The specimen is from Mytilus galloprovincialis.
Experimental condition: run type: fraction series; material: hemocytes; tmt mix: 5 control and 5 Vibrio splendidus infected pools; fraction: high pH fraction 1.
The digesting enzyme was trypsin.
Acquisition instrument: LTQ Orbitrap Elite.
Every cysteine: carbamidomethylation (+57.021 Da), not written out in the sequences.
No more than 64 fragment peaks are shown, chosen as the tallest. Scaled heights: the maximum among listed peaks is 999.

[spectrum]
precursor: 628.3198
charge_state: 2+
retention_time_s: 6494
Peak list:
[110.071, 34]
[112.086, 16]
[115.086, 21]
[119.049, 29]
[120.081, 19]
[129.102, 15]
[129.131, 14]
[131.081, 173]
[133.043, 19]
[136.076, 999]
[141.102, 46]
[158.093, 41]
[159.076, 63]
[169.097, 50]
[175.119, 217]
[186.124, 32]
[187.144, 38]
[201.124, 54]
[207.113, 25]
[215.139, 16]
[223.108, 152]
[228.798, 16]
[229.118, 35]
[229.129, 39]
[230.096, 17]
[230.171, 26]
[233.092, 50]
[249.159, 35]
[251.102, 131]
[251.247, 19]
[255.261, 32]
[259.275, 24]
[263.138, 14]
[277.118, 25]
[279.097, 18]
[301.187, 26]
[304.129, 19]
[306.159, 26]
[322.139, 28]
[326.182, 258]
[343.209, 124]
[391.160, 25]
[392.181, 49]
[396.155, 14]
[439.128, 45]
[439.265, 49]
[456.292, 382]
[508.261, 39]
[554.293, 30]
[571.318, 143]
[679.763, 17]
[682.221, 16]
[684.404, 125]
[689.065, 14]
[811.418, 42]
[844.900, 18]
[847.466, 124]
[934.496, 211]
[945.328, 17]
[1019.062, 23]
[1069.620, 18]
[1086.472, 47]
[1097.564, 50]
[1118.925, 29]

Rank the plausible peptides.
SAYSYIDLPAR (confidence 99%)

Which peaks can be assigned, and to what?
175.119 y_1; 343.209 y_3; 456.292 y_4; 571.318 y_5; 684.404 y_6; 847.466 y_7; 934.496 y_8; 1097.564 y_9; 159.076 b_2; 322.139 b_3; 158.093 y_1-17; 229.129 y_2-17; 326.182 y_3-17; 439.265 y_4-17; 554.293 y_5-17; 304.129 b_3-18; 391.160 b_4-18; 131.081 a_2; 141.102 int PA-28; 169.097 int PA; 201.124 int ID-28; 223.108 int YS-28; 229.118 int ID; 233.092 int YS-18; 251.102 int YS; 392.181 int YID; 112.086 immonium R-17; 136.076 immonium Y

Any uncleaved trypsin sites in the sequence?
Zero.

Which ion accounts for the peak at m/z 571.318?
The m/z 571.318 peak is y_5, meaning the last 5 residues (DLPAR), charge 1+.

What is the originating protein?
Nacre apextrin-like protein 1 (A0A0K0PV08), residues 149 to 159.